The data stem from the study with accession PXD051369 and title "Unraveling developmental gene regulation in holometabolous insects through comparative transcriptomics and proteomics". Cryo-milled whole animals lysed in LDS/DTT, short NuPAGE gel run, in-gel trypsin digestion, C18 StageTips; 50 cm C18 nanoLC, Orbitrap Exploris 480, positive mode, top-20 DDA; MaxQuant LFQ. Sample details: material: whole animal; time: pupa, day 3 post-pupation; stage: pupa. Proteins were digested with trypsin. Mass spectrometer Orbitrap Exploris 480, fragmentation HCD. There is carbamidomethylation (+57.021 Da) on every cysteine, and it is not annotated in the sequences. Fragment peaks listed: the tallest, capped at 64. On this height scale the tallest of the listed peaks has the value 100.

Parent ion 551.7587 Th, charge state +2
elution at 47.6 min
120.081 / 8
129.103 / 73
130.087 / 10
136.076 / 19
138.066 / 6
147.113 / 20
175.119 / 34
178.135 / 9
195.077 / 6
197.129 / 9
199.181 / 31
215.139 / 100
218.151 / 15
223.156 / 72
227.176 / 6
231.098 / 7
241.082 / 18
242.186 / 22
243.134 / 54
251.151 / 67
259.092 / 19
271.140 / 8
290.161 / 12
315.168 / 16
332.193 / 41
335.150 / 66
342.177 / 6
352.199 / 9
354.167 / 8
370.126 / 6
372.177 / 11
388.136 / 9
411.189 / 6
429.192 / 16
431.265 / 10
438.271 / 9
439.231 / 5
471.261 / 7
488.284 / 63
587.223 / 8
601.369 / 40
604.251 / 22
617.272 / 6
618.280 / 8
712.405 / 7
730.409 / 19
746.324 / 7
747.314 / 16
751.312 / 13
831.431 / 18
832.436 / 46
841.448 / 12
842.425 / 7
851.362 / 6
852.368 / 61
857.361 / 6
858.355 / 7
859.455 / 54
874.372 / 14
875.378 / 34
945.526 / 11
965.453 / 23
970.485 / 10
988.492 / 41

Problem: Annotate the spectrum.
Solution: {"175.119": "y1+", "335.150": "y2+", "604.251": "y5+", "852.368": "y7+", "965.453": "y8+", "251.151": "b2+", "352.199": "b3+", "587.223": "y5-NH3+", "223.156": "a2+", "120.081": "imm. F"}

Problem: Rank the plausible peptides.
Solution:
  HLTFPGN[+0.9840]CR (confidence 0.95)

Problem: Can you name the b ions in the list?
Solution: b2 and b3.

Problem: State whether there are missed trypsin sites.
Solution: There are none.

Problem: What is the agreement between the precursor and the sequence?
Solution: Calc. m/z 551.7586, error +0.3 ppm.